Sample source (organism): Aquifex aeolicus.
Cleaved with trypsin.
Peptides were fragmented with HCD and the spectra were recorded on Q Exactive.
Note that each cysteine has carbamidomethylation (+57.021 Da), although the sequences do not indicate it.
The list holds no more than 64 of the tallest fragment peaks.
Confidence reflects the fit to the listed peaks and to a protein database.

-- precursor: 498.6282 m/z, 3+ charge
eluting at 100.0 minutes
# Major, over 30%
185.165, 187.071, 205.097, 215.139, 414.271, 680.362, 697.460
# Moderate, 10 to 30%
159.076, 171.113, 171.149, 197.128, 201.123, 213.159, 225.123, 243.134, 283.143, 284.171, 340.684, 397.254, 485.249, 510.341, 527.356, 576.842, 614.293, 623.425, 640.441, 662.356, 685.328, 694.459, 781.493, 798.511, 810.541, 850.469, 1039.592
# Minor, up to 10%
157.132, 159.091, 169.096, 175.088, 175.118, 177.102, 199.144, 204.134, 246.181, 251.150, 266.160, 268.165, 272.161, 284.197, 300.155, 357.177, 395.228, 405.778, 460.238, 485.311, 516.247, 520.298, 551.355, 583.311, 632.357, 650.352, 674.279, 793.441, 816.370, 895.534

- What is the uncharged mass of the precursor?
  The neutral mass is 1492.863 Da, from (m/z − 1.00728) × 3.

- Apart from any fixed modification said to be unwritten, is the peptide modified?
  No, nothing to report.

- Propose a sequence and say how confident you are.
  1. VLELGSNSAIILHK (almost certain, 99%)

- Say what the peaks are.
  284.171 (y2) | 397.254 (y3) | 510.341 (y4) | 623.425 (y5) | 694.459 (y6) | 781.493 (y7) | 895.534 (y8) | 1039.592 (y10) | 520.298 (y10^2) | 576.842 (y11^2) | 213.159 (b2) | 266.160 (y2-H2O) | 632.357 (y12-H2O^2) | 185.165 (a2) | 272.161 (internal-SAI) | 300.155 (internal-ELG)

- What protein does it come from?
  Aldehyde dehydrogenase (aldH1, O66573), residues 245 to 258.